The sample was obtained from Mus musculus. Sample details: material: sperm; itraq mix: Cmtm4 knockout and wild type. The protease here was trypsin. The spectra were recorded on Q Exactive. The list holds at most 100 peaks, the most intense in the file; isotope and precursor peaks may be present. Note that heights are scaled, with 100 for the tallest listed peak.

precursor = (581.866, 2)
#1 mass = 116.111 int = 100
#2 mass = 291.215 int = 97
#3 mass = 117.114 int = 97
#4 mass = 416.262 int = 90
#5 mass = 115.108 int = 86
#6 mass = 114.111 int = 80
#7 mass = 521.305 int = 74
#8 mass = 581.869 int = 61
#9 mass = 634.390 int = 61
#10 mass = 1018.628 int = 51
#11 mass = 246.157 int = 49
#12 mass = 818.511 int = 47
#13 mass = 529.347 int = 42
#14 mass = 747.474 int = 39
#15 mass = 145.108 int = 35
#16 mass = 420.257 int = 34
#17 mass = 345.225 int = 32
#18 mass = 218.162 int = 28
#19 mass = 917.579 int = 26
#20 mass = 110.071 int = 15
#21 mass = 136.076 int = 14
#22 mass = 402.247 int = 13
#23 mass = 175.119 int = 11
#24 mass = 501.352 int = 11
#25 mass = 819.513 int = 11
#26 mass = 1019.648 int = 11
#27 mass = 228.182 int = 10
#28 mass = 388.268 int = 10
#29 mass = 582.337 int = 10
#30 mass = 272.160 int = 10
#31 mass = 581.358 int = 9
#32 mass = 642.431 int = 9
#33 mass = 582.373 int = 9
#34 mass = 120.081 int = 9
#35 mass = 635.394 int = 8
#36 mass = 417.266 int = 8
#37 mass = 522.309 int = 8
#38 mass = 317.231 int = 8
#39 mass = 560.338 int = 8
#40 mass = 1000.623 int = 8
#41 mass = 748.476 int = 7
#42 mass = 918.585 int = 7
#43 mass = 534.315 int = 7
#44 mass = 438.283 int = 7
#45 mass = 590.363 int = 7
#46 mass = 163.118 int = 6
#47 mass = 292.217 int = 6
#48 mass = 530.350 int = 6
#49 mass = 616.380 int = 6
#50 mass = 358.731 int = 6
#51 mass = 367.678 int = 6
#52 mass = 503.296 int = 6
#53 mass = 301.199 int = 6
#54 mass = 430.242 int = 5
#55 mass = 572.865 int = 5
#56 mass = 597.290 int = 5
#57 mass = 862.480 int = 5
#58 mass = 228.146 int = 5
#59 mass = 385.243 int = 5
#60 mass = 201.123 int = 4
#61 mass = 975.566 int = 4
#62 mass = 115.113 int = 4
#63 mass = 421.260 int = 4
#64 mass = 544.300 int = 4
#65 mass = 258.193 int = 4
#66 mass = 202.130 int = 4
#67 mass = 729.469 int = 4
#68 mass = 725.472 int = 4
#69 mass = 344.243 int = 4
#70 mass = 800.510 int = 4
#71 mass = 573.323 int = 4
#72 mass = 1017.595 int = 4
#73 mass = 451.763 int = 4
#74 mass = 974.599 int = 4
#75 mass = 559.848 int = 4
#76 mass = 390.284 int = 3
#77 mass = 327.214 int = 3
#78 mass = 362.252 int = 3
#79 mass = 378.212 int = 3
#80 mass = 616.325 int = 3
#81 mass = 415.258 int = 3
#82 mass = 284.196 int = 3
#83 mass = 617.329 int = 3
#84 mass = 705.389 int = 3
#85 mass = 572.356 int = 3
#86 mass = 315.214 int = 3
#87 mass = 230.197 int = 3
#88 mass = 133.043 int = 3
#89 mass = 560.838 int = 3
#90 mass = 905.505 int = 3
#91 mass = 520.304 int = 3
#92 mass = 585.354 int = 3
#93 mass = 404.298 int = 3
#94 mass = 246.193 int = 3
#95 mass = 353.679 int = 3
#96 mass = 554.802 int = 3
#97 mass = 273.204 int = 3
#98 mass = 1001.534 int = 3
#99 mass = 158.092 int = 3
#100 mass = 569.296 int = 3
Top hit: (itraq4)-TVALLTEK(itraq4) - very high
PTMs: an iTRAQ 4-plex tag on the N-terminus and an iTRAQ 4-plex tag on K8; Molecular formula: C47[13C]6H95N11[15N]2O15; Monoisotopic mass: 1161.7213 Da; Matched intensity: 78%; Bonds covered: 7 of 7; Protein: Mitochondrial inner membrane m-AAA protease component AFG3L2 (Afg3l2, Q8JZQ2); Position in protein: 711-718; Species: Mus musculus; Observed mass: 1161.717 Da
Identified fragments: 114.111 = tag reporter, 115.108 = tag reporter, 115.113 = tag reporter, 116.111 = tag reporter, 117.114 = tag reporter, 145.108 = tag ion, 218.162 = a1, 246.157 = b1, 273.204 = y1-H2O, 284.196 = internal-VAL, 291.215 = y1, 292.217 = y1 isotope, 317.231 = a2, 327.214 = b2-H2O, 345.225 = b2, 388.268 = a3, 402.247 = y2-H2O, 416.262 = b3, 417.266 = b3 isotope, 420.257 = y2, 421.260 = y2 isotope, 501.352 = a4, 503.296 = y3-H2O, 521.305 = y3, 522.309 = y3 isotope, 529.347 = b4, 530.350 = b4 isotope, 572.865 = precursor-H2O^2, 581.869 = precursor^2, 582.373 = precursor^2 isotope, 616.380 = y4-H2O, 634.390 = y4, 635.394 = y4 isotope, 642.431 = b5, 725.472 = b6-H2O, 729.469 = y5-H2O, 747.474 = y5, 748.476 = y5 isotope, 818.511 = y6, 819.513 = y6 isotope, 917.579 = y7, 918.585 = y7 isotope